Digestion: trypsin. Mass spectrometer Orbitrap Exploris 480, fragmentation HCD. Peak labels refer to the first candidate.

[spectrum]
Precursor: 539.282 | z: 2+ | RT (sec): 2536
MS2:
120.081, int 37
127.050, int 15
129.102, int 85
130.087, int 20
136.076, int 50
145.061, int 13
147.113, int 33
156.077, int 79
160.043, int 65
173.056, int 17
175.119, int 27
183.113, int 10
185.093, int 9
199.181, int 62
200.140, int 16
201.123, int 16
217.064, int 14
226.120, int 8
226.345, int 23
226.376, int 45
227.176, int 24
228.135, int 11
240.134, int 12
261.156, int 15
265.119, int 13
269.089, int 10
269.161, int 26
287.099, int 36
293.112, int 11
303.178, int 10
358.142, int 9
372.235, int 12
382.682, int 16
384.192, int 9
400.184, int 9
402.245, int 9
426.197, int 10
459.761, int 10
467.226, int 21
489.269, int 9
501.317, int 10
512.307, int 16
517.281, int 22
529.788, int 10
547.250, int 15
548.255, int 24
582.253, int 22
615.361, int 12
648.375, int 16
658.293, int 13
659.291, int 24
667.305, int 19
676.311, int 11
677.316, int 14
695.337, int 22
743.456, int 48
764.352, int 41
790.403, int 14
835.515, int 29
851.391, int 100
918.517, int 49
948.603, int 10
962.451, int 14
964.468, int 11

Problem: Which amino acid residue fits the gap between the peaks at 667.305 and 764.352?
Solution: The residue matching the gap of 97.047 is proline (P), residue mass 97.053.

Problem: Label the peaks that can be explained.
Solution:
y1 +R: 175.12
y5: 667.31
y6 +P: 764.35
y6^2: 382.68
y7 +S: 851.39
y7^2: 426.20
y8 +I: 964.47
b2 +LI: 227.18
a2: 199.18
Imm-F: 120.08

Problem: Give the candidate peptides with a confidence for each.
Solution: LISPSEFER
Estimated confidence: almost certain, 99%

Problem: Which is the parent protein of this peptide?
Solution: Lethal(2) giant larvae protein homolog 1 (LLGL1, Q15334), residues 926 to 934 (not unique: other genes encoding it, 1).

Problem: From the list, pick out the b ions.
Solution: b2.

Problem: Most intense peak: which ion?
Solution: The m/z 851.391 peak is y7, meaning the last 7 residues (SPSEFER), charge 1+.

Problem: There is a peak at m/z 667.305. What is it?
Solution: Peak at m/z 667.305, assigned y5: the last 5 residues (SEFER), charge 1+.